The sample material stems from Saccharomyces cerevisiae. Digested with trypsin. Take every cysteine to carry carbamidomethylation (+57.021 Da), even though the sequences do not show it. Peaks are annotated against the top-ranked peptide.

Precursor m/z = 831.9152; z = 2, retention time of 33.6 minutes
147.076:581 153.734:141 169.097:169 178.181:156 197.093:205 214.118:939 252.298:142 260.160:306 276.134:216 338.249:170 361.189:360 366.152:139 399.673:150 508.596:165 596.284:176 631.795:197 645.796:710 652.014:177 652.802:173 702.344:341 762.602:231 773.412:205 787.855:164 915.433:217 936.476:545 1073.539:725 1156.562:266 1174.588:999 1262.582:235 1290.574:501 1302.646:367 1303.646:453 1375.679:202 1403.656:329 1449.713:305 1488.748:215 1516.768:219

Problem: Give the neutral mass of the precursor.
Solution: Applying (m/z − 1.00728) × 2 yields 1661.816 Da.

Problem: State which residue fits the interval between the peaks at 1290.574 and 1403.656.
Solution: The residue mass of leucine or isoleucine (L/I) is 113.084, which matches the gap of 113.082.

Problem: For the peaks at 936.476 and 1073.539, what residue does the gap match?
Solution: A gap of 137.063 fits histidine (H), residue mass 137.059.

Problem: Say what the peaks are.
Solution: {"y1": 147.08, "y2": 260.16, "y6": 773.41, "y7": 936.48, "y8": 1073.54, "y9": 1174.59, "y10": 1302.65, "y11": 1449.71, "b2": 214.12, "b3": 361.19, "b10": 1290.57, "b10++": 645.80, "b11": 1403.66, "b11++": 702.34, "b12": 1516.77, "y9-H2O": 1156.56, "b2-NH3": 197.09, "a10": 1262.58, "a11": 1375.68, "internal FQ": 276.13, "y10 iso1": 1303.65}

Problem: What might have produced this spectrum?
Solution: VNFQTHYRDELLQ
Conf.: 0.99

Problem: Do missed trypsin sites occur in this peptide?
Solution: No cut occurred after R8, so the count is 1.

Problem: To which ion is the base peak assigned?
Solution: At m/z 1174.588: y9, corresponding to the last 9 residues (THYRDELLQ), charge 1+.

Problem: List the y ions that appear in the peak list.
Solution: y1, y2, y6, y7, y8, y9, y10 and y11.